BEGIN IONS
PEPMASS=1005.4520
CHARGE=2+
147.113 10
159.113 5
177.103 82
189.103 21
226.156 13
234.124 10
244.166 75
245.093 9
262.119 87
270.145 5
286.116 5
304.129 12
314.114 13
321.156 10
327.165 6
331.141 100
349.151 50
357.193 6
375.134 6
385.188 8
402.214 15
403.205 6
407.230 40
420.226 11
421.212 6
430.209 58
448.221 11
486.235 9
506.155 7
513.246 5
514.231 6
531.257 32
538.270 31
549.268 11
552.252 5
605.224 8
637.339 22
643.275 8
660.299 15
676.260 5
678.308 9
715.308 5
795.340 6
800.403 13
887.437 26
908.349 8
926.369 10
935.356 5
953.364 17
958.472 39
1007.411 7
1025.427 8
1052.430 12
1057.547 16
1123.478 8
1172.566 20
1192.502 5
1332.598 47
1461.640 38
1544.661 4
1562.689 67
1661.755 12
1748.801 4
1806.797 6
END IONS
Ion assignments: y1 +K = 147.113 | y2 +P = 244.166 | y3 +Y = 407.230 | y4 +M = 538.270 | y5 +V = 637.339 | y6 +Y = 800.403 | y7 +S = 887.437 | y8 +A = 958.472 | y9 +V = 1057.547 | y10 +D = 1172.566 | y11 +C[Carbamidomethyl] = 1332.598 | y12 +E = 1461.640 | y13 +T = 1562.689 | y14 +V = 1661.755 | y15 +S = 1748.801 | b2 +[Carbamidomethyl]-FG = 262.119 | b3 +S = 349.151 | b4 +V = 448.221 | b5 +T = 549.268 | b6 +E = 678.308 | b8 +C[Carbamidomethyl]D = 953.364 | b9 +V = 1052.430 | b10 +A = 1123.478 | y2-18 = 226.156 | b3-18 = 331.141 | b4-18 = 430.209 | b5-18 = 531.257 | b6-18 = 660.299 | b8-18 = 935.356 | b11-18 = 1192.502 | a1 = 177.103 | a2 = 234.124 | a3 = 321.156 | a4 = 420.226 | int C[Carbamidomethyl]DV = 375.134 | int VASY = 421.212 | int TEC[Carbamidomethyl]D = 506.155
Likeliest peptide: [Carbamidomethyl]-FGSVTEC[Carbamidomethyl]DVASYVMYPK
ID confidence: 0.55
Other candidates: other (prob. 0.45)
Observed mass: 2008.889 Da

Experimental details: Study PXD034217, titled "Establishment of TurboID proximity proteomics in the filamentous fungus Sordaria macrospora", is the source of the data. Organism of origin: Sordaria macrospora. The protein sample was treated with trypsin for digestion. Acquisition instrument: Q Exactive HF. Peaks come from MaxQuant's processed lists, in which most multiply charged fragments are given as 1+.